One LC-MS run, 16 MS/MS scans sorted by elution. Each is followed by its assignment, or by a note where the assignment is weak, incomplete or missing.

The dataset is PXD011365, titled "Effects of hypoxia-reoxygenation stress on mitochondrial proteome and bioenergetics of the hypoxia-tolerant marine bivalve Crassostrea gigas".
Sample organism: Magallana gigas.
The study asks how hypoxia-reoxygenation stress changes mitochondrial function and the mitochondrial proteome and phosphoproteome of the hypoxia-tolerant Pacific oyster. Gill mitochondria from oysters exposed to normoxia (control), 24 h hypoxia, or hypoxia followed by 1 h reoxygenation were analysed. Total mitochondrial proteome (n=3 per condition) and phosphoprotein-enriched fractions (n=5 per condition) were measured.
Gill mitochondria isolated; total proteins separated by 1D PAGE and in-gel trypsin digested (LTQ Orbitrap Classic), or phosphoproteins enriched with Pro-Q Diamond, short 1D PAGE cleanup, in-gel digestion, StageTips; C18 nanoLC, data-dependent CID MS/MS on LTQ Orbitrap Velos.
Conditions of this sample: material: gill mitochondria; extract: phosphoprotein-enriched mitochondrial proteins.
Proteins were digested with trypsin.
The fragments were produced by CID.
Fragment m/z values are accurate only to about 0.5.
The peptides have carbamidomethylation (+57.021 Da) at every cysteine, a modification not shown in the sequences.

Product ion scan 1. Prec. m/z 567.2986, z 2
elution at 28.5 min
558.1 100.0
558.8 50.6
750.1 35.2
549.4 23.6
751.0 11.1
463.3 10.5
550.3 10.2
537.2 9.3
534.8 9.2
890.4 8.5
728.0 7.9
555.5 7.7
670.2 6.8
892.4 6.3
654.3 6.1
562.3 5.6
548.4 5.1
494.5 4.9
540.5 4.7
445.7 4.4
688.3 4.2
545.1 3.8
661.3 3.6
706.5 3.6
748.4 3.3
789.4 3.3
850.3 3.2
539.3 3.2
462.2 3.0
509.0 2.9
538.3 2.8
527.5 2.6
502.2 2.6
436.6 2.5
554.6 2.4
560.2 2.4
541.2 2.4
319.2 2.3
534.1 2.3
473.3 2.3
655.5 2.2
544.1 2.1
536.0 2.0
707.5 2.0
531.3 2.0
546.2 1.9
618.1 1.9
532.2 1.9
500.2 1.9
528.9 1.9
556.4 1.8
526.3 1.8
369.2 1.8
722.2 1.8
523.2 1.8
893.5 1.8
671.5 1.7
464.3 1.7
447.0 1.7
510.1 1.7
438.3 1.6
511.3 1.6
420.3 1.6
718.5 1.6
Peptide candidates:
* QIGSSVVSNSR (99%)
Ion assignments: 558.1 (precursor-H2O++) | 463.3 (y4) | 892.4 (y9) | 654.3 (b7-NH3) | 562.3 (y5) | 661.3 (y6) | 748.4 (y7) | 473.3 (b5) | 655.5 (b7-NH3 M+1) | 893.5 (y9 M+1) | 464.3 (y4 M+1)

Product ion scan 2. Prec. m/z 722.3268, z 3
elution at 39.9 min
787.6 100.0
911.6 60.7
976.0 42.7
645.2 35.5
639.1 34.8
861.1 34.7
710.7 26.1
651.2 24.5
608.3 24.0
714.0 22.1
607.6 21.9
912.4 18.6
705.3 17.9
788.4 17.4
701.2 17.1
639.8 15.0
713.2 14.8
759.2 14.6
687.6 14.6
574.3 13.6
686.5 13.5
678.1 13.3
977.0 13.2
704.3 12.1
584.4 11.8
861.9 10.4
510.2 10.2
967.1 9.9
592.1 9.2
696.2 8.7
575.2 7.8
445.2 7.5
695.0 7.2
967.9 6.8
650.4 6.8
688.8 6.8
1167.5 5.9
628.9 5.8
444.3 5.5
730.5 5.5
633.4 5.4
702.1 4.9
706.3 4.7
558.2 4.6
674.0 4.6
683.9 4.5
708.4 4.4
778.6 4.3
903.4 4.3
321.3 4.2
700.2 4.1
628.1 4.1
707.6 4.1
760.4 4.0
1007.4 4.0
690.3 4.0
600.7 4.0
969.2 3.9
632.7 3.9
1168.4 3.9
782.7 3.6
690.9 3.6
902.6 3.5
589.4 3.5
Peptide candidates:
* DVETM(ox)GGSSQASVEGTTHTVR (90%)
Ion assignments: 787.6 (y16++) | 911.6 (y18++) | 976.0 (y19++) | 645.2 (y19-H2O+++) | 861.1 (y17++) | 651.2 (y19+++) | 608.3 (y18+++) | 759.2 (y15++) | 574.3 (b5-H2O or y17+++) | 967.1 (y19-H2O++) | 592.1 (b5) | 445.2 (b4) | 730.5 (y14++) | 633.4 (b13++)

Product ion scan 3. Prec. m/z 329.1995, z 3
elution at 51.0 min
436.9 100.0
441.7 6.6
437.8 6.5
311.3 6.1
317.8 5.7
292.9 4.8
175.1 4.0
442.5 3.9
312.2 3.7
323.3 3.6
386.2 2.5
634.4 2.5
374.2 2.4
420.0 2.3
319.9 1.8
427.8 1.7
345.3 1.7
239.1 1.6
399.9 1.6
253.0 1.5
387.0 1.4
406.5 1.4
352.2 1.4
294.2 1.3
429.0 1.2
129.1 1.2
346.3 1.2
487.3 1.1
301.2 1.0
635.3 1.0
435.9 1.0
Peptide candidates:
* ITHFLNIK (99%)
Ion assignments: 436.9 (y7++) | 317.8 (y5++) | 323.3 (precursor-H2O+++) | 386.2 (y6++) | 634.4 (y5) | 374.2 (y3) | 635.3 (y5 M+1)

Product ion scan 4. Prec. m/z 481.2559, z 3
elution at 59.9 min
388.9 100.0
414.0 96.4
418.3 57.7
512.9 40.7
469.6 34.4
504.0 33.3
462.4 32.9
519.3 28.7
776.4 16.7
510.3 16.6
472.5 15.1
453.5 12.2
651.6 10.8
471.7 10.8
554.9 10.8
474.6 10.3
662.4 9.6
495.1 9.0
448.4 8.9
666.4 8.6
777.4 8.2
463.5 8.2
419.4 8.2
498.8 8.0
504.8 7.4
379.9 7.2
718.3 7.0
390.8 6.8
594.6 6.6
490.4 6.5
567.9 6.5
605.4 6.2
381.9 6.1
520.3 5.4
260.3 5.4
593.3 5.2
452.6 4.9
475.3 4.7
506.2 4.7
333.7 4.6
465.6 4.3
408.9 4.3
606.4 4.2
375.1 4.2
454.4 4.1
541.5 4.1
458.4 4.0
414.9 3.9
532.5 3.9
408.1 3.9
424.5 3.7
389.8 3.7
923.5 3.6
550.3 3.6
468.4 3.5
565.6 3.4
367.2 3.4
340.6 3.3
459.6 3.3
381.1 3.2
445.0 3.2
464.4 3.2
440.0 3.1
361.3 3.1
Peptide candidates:
* SPHLAGVNFTGSVR (99%)
Ion assignments: 388.9 (b8++) | 418.3 (y4) | 512.9 (b10++) | 504.0 (y10++ or b10-H2O++) | 462.4 (b9++) | 519.3 (y5) | 776.4 (b8) | 662.4 (b7) | 666.4 (y6) | 777.4 (b8 M+1) | 419.4 (y4 M+1) | 390.8 (y7++) | 520.3 (y5 M+1) | 506.2 (b5) | 541.5 (b11++) | 923.5 (b9) | 361.3 (y3)

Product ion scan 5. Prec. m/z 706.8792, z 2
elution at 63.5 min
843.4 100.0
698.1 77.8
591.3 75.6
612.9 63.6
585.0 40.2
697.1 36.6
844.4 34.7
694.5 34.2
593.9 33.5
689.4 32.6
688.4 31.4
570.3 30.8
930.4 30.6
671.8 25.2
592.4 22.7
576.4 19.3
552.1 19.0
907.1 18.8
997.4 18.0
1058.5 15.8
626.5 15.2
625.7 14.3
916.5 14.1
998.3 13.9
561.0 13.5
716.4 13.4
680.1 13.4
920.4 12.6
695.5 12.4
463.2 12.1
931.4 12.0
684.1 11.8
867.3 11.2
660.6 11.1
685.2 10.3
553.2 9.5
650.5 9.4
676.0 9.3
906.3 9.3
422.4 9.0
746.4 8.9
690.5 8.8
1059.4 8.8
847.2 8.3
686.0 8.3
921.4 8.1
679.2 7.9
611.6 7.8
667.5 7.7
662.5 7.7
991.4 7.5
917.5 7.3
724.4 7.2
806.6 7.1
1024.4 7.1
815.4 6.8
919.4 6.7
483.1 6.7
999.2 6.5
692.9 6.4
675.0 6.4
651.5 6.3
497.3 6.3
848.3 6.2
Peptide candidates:
* ILQQSPPWTQSK (99%)
Ion assignments: 843.4 (y7) | 698.1 (precursor-H2O++) | 844.4 (y7 M+1) | 593.9 (y10++) | 570.3 (b5) | 930.4 (y8) | 1058.5 (y9) | 463.2 (y4) | 931.4 (y8 M+1) | 650.5 (y11++) | 422.4 (y7++) | 746.4 (y6) | 1059.4 (y9 M+1) | 667.5 (b6) | 483.1 (b4)

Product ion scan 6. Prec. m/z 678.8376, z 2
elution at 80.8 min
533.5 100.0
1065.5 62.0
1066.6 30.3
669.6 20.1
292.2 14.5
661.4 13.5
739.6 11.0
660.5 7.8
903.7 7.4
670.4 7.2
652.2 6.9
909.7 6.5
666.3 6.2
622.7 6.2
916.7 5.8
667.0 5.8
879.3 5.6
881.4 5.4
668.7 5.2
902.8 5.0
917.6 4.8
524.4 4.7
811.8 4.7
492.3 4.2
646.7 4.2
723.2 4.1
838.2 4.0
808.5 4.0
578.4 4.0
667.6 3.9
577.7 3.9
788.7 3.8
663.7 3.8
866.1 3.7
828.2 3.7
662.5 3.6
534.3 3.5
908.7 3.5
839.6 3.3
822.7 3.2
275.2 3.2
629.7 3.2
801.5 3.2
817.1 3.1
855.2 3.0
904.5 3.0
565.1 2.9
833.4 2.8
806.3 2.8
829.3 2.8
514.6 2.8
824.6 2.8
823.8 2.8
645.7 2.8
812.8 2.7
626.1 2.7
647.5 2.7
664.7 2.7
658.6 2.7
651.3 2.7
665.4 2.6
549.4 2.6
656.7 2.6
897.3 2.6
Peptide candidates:
* YQPGSQFGAFVR (90%)
Ion assignments: 533.5 (b5 or y10++) | 1065.5 (y10) | 1066.6 (y10 M+1) | 669.6 (precursor-H2O++) | 292.2 (b2) | 661.4 (b6) | 492.3 (y4) | 808.5 (b7) | 662.5 (b6 M+1) | 275.2 (b2-NH3) | 824.6 (y7) | 549.4 (y5)

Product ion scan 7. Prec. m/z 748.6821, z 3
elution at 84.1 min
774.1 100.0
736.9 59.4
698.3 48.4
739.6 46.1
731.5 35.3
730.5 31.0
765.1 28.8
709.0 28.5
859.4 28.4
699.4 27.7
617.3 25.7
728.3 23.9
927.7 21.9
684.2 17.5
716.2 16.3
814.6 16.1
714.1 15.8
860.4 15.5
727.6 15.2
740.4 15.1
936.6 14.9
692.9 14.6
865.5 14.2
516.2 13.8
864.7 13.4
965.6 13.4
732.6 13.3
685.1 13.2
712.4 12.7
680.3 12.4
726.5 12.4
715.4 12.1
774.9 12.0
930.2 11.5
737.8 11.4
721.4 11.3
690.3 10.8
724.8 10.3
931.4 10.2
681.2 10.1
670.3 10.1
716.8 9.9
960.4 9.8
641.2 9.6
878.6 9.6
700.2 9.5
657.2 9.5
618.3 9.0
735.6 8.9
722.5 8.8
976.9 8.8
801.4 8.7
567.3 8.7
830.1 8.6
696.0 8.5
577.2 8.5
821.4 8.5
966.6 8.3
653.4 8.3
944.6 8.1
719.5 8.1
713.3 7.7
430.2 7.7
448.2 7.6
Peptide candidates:
* EENPDLPETCTVLETPQGSK (90%)
Ion assignments: 774.1 (y14++) | 698.3 (b6) | 859.4 (y8) | 699.4 (b6 M+1) | 617.3 (y6) | 814.6 (b14++) | 860.4 (y8 M+1) | 936.6 (y17++) | 516.2 (y5) | 618.3 (y6 M+1) | 430.2 (y8++)

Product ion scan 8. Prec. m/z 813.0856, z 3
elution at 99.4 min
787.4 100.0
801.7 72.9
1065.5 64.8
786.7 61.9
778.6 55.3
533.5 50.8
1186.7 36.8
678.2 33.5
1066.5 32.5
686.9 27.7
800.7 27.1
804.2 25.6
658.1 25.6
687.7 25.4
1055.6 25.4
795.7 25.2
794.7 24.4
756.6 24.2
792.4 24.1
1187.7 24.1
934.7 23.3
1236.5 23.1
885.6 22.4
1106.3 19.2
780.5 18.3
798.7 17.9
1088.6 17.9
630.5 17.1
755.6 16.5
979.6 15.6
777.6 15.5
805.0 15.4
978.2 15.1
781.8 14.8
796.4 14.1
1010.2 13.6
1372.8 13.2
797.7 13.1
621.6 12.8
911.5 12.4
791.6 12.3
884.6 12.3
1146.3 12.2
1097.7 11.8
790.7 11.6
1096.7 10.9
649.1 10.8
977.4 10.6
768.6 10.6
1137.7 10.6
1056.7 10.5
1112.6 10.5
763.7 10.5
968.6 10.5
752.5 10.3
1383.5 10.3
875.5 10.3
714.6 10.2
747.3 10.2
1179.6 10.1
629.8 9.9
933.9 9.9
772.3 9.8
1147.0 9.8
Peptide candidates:
* SLRFPGIISADTNPGGGTTDYAVK (90%)
Ion assignments: 1065.5 (y11) | 533.5 (y11++) | 1066.5 (y11 M+1) | 686.9 (b13++) | 792.4 (b16++) | 979.6 (b20++) | 777.6 (y16++) | 1372.8 (b13) | 911.5 (y9) | 884.6 (b8) | 1146.3 (b23++) | 1096.7 (b22++) | 968.6 (y10) | 1179.6 (y12) | 629.8 (b12++)

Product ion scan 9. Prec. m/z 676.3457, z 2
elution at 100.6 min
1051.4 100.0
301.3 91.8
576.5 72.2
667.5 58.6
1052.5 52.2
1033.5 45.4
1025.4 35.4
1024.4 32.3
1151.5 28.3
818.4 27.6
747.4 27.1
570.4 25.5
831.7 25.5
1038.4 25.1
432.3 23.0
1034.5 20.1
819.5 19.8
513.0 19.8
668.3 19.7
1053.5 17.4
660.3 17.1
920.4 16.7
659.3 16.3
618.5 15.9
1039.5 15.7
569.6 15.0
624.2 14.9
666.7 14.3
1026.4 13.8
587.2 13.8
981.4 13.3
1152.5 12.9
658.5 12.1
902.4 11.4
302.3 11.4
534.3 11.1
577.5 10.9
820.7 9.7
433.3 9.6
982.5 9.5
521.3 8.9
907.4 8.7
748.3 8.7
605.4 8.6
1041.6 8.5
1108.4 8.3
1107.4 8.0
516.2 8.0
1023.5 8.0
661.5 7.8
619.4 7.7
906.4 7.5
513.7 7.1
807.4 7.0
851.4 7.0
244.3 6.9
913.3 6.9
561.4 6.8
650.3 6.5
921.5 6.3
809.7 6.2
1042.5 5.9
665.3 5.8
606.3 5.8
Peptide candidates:
* TVLGYASDLMPGK (90%)
Protein's organism: Magallana gigas
Ion assignments: 1051.4 (b10) | 301.3 (y3) | 576.5 (y11++) | 667.5 (precursor-H2O++) | 1052.5 (b10 M+1) | 1033.5 (b10-H2O) | 1151.5 (y11) | 818.4 (y8) | 747.4 (y7) | 1038.4 (y10) | 432.3 (y4) | 1034.5 (b10-H2O M+1) | 660.3 (y6) | 920.4 (b9) | 1039.5 (y10 M+1) | 981.4 (y9) | 1152.5 (y11 M+1) | 902.4 (b9-H2O) | 534.3 (b5) | 982.5 (y9 M+1) | 748.3 (y7 M+1) | 605.4 (b6) | 516.2 (b5-H2O) | 1023.5 (a10) | 661.5 (y6 M+1) | 807.4 (b8) | 921.5 (b9 M+1)

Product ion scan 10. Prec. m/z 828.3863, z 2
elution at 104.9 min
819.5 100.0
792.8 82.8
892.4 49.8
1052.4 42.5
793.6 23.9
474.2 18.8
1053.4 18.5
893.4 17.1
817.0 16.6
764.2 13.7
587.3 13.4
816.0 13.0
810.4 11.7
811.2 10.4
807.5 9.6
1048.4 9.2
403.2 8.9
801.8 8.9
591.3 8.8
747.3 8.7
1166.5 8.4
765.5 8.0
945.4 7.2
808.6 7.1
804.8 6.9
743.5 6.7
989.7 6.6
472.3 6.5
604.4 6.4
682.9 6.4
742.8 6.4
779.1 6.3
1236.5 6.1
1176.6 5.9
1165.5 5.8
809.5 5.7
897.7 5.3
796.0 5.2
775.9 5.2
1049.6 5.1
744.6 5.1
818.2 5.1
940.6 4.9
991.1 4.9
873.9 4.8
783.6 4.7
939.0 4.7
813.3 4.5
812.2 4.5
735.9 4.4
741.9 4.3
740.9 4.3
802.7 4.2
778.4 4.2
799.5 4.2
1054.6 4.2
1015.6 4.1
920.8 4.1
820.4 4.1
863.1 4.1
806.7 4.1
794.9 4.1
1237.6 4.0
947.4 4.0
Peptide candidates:
* QYQALCPGFWTER (99%)
Ion assignments: 819.5 (precursor-H2O++) | 892.4 (y7) | 1052.4 (y8) | 474.2 (b4-NH3) | 1053.4 (y8 M+1) | 893.4 (y7 M+1) | 764.2 (b6) | 587.3 (b5-NH3) | 1048.4 (b9-NH3) | 403.2 (b3-NH3) | 591.3 (y4) | 747.3 (b6-NH3) | 604.4 (b5) | 1236.5 (y10) | 1165.5 (y9) | 1049.6 (b9-NH3 M+1) | 778.4 (y6-NH3) | 1237.6 (y10 M+1)

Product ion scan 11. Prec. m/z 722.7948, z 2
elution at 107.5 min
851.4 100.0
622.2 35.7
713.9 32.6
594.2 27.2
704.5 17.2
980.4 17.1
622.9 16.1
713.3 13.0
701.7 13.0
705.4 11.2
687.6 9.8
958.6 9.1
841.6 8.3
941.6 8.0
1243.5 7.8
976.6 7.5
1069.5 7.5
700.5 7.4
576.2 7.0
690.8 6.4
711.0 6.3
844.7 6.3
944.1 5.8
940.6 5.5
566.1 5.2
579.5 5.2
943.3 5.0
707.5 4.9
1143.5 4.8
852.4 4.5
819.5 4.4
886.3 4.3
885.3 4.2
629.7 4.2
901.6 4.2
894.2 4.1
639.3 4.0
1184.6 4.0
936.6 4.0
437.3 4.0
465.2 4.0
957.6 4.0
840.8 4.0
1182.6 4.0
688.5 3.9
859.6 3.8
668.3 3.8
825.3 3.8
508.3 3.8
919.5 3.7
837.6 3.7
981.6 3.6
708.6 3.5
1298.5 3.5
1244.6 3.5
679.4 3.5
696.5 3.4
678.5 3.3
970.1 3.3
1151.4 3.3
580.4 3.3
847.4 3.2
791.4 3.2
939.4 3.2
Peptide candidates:
* GEDYEPCNWFK (99%)
Ion assignments: 851.4 (y6) | 713.9 (precursor-H2O++) | 594.2 (b5 or y4) | 980.4 (y7) | 1143.5 (y8) | 852.4 (y6 M+1) | 437.3 (a4) | 465.2 (b4) | 981.6 (y7 M+1) | 1298.5 (b10) | 1151.4 (b9)

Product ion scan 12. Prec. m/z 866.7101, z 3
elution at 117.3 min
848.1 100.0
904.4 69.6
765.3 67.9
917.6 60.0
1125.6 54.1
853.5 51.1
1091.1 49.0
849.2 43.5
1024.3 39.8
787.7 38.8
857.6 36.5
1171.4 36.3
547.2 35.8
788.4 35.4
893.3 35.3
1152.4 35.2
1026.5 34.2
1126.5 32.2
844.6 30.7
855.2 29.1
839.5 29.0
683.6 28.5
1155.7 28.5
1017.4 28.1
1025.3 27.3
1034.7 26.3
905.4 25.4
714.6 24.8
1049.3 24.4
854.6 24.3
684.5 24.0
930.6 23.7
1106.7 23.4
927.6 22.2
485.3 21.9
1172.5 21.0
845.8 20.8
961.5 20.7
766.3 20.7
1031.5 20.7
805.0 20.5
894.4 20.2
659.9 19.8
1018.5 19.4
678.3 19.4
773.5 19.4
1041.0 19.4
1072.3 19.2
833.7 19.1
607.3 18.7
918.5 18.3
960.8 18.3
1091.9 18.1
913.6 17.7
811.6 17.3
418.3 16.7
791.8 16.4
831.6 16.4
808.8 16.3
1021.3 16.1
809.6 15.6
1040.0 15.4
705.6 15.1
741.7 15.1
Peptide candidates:
* DHYTQQMPAVFQQMQSMEENR (99%)
Ion assignments: 848.1 (y14++) | 904.4 (b7) | 765.3 (y6) | 917.6 (b15++) | 853.5 (b14++) | 1091.1 (b18++) | 1024.3 (y8) | 787.7 (b13++) | 1171.4 (b10) | 547.2 (y4) | 893.3 (y7) | 1152.4 (y9) | 1026.5 (b17++) | 1155.7 (b19++) | 1017.4 (b17-H2O++) | 1025.3 (y8 M+1) | 905.4 (b7 M+1) | 714.6 (y11++) | 1172.5 (b10 M+1) | 766.3 (y6 M+1) | 894.4 (y7 M+1) | 659.9 (b11++) | 678.3 (y5) | 913.6 (y15++) | 418.3 (y3)

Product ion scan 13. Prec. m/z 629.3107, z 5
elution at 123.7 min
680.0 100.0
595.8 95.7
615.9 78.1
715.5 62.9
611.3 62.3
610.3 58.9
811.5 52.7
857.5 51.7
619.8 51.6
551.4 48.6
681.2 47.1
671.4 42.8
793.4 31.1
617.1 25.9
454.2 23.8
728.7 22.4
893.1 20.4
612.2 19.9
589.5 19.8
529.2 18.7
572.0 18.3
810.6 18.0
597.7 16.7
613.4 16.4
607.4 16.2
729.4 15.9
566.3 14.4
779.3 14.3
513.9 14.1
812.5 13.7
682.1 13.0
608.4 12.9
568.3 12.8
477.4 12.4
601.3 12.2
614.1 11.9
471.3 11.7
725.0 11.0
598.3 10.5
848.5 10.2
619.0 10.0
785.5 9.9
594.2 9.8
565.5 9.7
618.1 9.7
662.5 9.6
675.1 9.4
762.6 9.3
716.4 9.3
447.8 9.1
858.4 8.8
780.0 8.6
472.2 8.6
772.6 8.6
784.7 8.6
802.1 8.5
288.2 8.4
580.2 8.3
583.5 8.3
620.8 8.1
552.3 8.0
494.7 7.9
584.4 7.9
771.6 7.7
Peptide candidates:
* AHTLEEEKQQFDEQAQELNETIKDLR (99%)
Protein's organism: Magallana gigas
Ion assignments: 680.0 (y11++) | 595.8 (b15+++) | 615.9 (y10++) | 715.5 (y12++) | 857.5 (b14++) | 551.4 (y9++) | 671.4 (b11++) | 793.4 (b13++) | 288.2 (y2) | 494.7 (y8++)

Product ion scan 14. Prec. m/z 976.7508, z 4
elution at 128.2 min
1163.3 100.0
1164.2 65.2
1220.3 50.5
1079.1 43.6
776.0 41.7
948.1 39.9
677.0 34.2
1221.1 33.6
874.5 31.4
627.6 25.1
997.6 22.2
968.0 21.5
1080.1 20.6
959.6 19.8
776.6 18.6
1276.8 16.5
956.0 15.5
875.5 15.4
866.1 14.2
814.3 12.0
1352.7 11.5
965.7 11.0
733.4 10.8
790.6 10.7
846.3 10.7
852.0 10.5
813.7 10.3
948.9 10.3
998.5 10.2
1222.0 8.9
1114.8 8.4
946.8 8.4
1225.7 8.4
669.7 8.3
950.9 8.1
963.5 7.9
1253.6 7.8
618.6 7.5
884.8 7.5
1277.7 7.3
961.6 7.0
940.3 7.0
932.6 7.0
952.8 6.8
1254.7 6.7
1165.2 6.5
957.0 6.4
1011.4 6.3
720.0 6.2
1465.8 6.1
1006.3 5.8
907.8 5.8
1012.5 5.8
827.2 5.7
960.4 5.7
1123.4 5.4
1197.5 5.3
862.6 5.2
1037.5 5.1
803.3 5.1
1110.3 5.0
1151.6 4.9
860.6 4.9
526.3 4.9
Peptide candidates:
* ELPDEDKIELAVINPAYVM(ox)GPVINGSMSTSSEVVKR (50%)
* ELPDEDKIELAVINPAYVMGPVINGSM(ox)STSSEVVKR (40%)
Ion assignments (first sequence): 1163.3 (y22++) | 1220.3 (y23++) | 1079.1 (y20++ or b19++) | 776.0 (y22+++) | 948.1 (y18++) | 677.0 (b12++) | 874.5 (b16++ or y17++) | 627.6 (b11++) | 997.6 (y19++) | 1276.8 (y24++) | 956.0 (b17++) | 1352.7 (b12) | 733.4 (b13++) | 790.6 (b14++) | 846.3 (y16++) | 1114.8 (y21++) | 1225.7 (a11) | 1253.6 (b11) | 940.3 (b8) | 1254.7 (b11 M+1) | 1465.8 (b13) | 827.2 (b7) | 1123.4 (y10)

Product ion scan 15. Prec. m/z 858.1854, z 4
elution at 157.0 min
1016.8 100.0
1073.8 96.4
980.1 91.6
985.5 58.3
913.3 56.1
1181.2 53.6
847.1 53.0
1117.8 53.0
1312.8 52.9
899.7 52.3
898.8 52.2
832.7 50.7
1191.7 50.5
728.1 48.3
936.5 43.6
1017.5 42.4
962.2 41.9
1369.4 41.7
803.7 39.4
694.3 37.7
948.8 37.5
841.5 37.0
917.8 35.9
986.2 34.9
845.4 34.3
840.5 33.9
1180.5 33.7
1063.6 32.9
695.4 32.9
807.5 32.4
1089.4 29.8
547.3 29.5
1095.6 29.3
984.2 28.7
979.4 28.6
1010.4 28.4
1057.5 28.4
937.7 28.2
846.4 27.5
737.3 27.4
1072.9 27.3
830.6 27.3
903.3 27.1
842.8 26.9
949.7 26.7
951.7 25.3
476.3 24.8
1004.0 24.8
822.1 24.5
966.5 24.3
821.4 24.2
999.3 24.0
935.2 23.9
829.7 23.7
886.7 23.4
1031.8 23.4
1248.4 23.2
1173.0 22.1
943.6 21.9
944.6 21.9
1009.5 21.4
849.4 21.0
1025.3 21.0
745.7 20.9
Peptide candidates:
* LLTSEM(ox)GKPLAESVGELNYGAGFLELFAEEAK (90%)
Ion assignments: 1117.8 (b22++) | 936.5 (y8) | 694.3 (y6) | 807.5 (y7) | 1089.4 (b21++) | 547.3 (y5) | 979.4 (y18++) | 937.7 (y8 M+1) | 737.3 (b14++) | 1072.9 (y20++) | 476.3 (y4) | 829.7 (b16++ or y15++) | 886.7 (b17++ or y16++) | 1173.0 (y22++) | 943.6 (b18++) | 1025.3 (b19++)

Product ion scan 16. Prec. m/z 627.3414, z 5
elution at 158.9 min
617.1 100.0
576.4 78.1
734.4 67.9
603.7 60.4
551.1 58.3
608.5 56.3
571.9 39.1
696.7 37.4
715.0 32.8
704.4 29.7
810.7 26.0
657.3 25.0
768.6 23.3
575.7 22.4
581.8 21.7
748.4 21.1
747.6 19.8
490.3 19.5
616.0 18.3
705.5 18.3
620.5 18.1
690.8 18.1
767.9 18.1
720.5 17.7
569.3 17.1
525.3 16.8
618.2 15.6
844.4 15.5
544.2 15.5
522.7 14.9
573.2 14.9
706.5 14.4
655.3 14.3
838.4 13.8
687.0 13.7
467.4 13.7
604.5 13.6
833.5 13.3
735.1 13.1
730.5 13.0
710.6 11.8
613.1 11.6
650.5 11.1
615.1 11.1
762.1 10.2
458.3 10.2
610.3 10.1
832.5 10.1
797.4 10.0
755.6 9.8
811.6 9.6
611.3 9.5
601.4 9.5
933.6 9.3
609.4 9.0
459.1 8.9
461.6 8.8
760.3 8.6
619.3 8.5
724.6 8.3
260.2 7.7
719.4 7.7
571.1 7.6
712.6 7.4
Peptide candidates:
* HLAVLDKQEDEIKHTISEITQTITELK (90%)
Ion assignments: 734.4 (b19+++) | 696.7 (b12++ or b18+++) | 704.4 (y6) | 490.3 (y4) | 832.5 (y7) | 933.6 (y8) | 260.2 (y2)